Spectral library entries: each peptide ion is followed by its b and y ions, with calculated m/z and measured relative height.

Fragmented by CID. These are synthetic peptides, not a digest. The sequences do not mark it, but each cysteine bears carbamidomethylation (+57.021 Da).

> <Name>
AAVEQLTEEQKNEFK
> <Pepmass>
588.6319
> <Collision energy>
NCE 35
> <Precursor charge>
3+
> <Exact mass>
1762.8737
   ProductMz     Relative   Annotation
     242.150            3           b3
     294.181            2           y2
     371.193            2           b4
     461.735            1       y7(2+)
     526.256            2       y8(2+)
     576.780           11       y9(2+)
     612.335            2           b6
     633.322            6      y10(2+)
     697.352           16      y11(2+)
     735.857            3      b13(2+)
     761.873           37      y12(2+)
     793.420            2           y6
     811.407          100      y13(2+)
     846.926            6      y14(2+)

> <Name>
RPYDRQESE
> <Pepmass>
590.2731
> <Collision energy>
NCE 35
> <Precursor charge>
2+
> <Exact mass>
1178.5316
   ProductMz     Relative   Annotation
     235.092            6           y2
     254.161            9           b2
     344.680            8       b5(2+)
     408.709            9       b6(2+)
     417.224            8           b3
     473.230           53       b7(2+)
     492.194            3           y4
     512.223           17       y8(2+)
     516.747           22       b8(2+)
     532.251           92           b4
     648.295          100           y5
     688.353            8           b5
     763.322           15           y6
     926.385           16           y7
    1023.438           52           y8

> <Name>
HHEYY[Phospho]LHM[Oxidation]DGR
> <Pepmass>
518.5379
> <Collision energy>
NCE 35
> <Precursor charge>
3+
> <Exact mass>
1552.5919
   ProductMz     Relative   Annotation
     175.119            3           y1
     202.587            3       b3(2+)
     232.140           60           y2
     247.605            3       y4(2+)
     275.125           43           b2
     284.119            8       b4(2+)
     316.134           10       y5(2+)
     347.167            8           y3
     372.677            5       y6(2+)
     404.168            5           b3
     405.634            8       b5(2+)
     462.176            8       b6(2+)
     494.203           30           y4
     530.705           25       b7(2+)
     567.231           12           b4
     575.723           25       y8(2+)
     604.223            8       b8(2+)
     631.262           60           y5
     640.244           23       y9(2+)
     661.737          100       b9(2+)
     690.247            7      b10(2+)
     708.774           53      y10(2+)
     744.346            3           y6
     810.261            8           b5
     923.345           13           b6
    1150.439            2           y8

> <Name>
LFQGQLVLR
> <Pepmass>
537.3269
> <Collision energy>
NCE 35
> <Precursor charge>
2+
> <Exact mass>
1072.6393
   ProductMz     Relative   Annotation
     175.119            8           y1
     261.160           27           b2
     288.203           32           y2
     314.711            1       y5(2+)
     387.271           22           y3
     389.218           21           b3
     407.251           52       y7(2+)
     446.240            6           b4
     480.785           26       y8(2+)
     500.355           18           y4
     574.298            6           b5
     628.414            9           y5
     685.436           88           y6
     687.382            9           b6
     786.451           12           b7
     813.494          100           y7
     899.535           11           b8
     960.562            2           y8

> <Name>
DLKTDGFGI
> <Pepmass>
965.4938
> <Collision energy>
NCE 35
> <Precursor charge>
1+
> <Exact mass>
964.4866
   ProductMz     Relative   Annotation
     336.192            2           y3
     357.213            7           b3
     393.213            4           y4
     458.261           26           b4
     508.240            5           y5
     573.288           36           b5
     609.288           66           y6
     630.309            8           b6
     737.383           46           y7
     777.378           27           b7
     834.399           19           b8
     850.467          100           y8

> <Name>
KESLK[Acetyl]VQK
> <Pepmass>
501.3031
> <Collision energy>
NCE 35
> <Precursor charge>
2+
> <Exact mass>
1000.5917
   ProductMz     Relative   Annotation
     147.113           34           y1
     229.634            3       b4(2+)
     258.145           35           b2
     275.171           41           y2
     329.218            7       y5(2+)
     345.177            4           b3
     364.221           10       b6(2+)
     372.734          100       y6(2+)
     374.240           52           y3
     428.250           25       b7(2+)
     437.256           17       y7(2+)
     458.261            7           b4
     544.345            3           y4
     628.366           20           b5
     657.429            8           y5
     727.435           62           b6
     744.461           51           y6
     855.493           97           b7
     873.504           28           y7

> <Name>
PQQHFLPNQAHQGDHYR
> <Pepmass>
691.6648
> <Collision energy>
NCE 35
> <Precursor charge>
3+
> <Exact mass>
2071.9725
   ProductMz     Relative   Annotation
     226.119           18           b2
     238.124            2       y3(2+)
     319.656            2       b5(2+)
     324.148            1       y5(2+)
     338.182            7           y2
     354.177           20           b3
     376.198            2       b6(2+)
     388.178            2       y6(2+)
     456.707           21       y7(2+)
     475.241           79           y3
     481.746            6       b8(2+)
     491.236           17           b4
     492.226           11       y8(2+)
     545.775           10       b9(2+)
     556.255            5       y9(2+)
     581.294           12      b10(2+)
     590.268            8           y4
     613.276           12      y10(2+)
     638.305           31           b5
     647.290           66           y5
     649.823           28      b11(2+)
     661.803           75      y11(2+)
     713.852           29      b12(2+)
     718.345           57      y12(2+)
     742.363            5      b13(2+)
     751.389           52           b6
     775.348           39           y6
     791.879           51      y13(2+)
     799.877           77      b14(2+)
     848.441           11           b7
     860.409          100      y14(2+)
     868.406           10      b15(2+)
     912.407           38           y7
     924.438           48      y15(2+)
     949.938           13      b16(2+)
     962.484            7           b8
     983.444           10           y8
     988.467            3      y16(2+)
    1090.543            8           b9
    1111.503            2           y9
    1161.580           15          b10
    1225.546            2          y10
    1298.639            1          b11
    1322.599           12          y11
    1435.682            4          y12

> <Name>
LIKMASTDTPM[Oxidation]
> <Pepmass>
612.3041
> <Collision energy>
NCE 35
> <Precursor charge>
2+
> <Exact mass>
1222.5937
   ProductMz     Relative   Annotation
     227.175            7           b2
     263.106           67           y2
     355.270           12           b3
     364.154           20           y3
     373.217            1       b7(2+)
     430.731            1       b8(2+)
     479.181            6           y4
     481.255            5       b9(2+)
     486.311           11           b4
     499.220            6       y9(2+)
     529.781            8      b10(2+)
     555.762           27      y10(2+)
     557.348           67           b5
     580.228           34           y5
     644.380           23           b6
     667.260           45           y6
     738.297            8           y7
     745.428           18           b7
     860.455           28           b8
     869.338           25           y8
     961.502          100           b9
     997.433           32           y9
    1058.555            2          b10

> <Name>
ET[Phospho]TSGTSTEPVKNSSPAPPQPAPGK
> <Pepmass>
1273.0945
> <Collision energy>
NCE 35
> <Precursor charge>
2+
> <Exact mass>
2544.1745
   ProductMz     Relative   Annotation
     469.277           17           y5
     694.388            4           y7
     786.431            9      y16(2+)
     791.441          100           y8
     842.359            2      b16(2+)
     845.292            3           b8
     850.952            2      y17(2+)
     862.478            2           y9
     877.878            1      b17(2+)
     901.476            4      y18(2+)
     944.992           11      y19(2+)
     959.531           24          y10
     995.516            4      y20(2+)
    1024.026           16      y21(2+)
    1046.563           13          y11
    1067.542           15      y22(2+)
    1087.486            2      b21(2+)
    1118.066           51      y23(2+)
    1123.005            2      b22(2+)
    1133.595           11          y12
    1200.042            4      b24(2+)
    1208.573           15      y24(2+)
    1247.638           16          y13
    1375.733           11          y14
    1499.626            1          b14
    1571.854           35          y16
    1586.658            2          b15
    1700.897            8          y17
    1754.748            6          b17
    1801.944            1          y18